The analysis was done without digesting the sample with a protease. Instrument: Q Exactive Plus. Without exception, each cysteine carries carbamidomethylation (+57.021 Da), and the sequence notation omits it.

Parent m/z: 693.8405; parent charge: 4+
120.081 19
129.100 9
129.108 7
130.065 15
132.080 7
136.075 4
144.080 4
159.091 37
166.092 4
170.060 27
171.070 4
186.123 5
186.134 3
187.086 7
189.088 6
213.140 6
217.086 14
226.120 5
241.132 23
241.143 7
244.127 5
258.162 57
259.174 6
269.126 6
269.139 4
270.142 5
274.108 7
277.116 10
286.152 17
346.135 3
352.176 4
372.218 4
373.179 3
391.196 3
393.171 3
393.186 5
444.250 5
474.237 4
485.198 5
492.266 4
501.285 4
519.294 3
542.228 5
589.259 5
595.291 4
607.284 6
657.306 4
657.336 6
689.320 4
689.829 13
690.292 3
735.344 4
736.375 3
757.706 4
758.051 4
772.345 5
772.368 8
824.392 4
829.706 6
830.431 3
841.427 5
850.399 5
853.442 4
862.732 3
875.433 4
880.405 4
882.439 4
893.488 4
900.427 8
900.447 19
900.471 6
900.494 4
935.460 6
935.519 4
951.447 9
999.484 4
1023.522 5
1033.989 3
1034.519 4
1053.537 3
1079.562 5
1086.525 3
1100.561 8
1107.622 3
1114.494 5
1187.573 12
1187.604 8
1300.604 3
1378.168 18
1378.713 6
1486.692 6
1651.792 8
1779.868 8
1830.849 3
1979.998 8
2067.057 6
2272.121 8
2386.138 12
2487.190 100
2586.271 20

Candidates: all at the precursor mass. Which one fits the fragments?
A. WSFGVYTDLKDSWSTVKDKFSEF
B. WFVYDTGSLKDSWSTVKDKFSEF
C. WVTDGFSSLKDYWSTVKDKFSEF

Answer: C, WVTDGFSSLKDYWSTVKDKFSEF.

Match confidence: 99%
Marked peaks: imm F = 120.08, imm Y = 136.08, imm W = 159.09, y1 = 166.09, internal-ST = 189.09, internal-TD = 217.09, internal-KD = 244.13, a2 = 258.16, internal-TDG = 274.11, y2-H2O = 277.12, b2 = 286.15, internal-VTDG = 373.18, internal-DKF = 391.20, internal-SLKD = 444.25, internal-WSTV = 474.24, internal-KDKF = 519.29, y5 = 657.34, precursor-H2O++++ = 689.32, y19+++ = 757.71, y19+++ iso1 = 758.05, y6 = 772.35, y21+++ = 829.71, y22+++ = 862.73, b8 = 880.41, y7-H2O = 882.44, y7 = 900.45, y8 = 999.48, y17++ = 1033.99, y9 = 1100.56, b20-NH3++ = 1187.57, y10 = 1187.60, y13 = 1651.79, y14 = 1779.87, y16 = 1980.00, y17 = 2067.06, y20 = 2386.14, y21 = 2487.19, y22 = 2586.27